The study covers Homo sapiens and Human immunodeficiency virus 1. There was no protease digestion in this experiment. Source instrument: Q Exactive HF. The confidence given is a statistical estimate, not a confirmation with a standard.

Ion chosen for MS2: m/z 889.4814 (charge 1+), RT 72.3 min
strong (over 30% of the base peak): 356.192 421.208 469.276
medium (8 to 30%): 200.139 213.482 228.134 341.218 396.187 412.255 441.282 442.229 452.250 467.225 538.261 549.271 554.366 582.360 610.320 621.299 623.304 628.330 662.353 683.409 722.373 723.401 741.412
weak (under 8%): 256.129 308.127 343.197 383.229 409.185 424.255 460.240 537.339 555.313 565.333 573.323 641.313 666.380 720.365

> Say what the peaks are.
y3 +TGM = 308.127 | y4 +I = 421.208 | y6 +AG = 549.271 | y7 +I = 662.353 | b2 +NI = 228.134 | b3 +I = 341.218 | b4 +A = 412.255 | b5 +G = 469.276 | b6 +I = 582.360 | b7 +T = 683.409 | b5-NH3 = 452.250 | b6-NH3 = 565.333 | b7-NH3 = 666.380 | b8-NH3 = 723.401 | a2 = 200.139 | a5 = 441.282 | a6 = 554.366 | AGIT internal = 343.197

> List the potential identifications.
NIIAGITGM, secure

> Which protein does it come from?
Fatty acid CoA ligase Acsl3 (ACSL3, O95573, Homo sapiens), residues 303 to 311.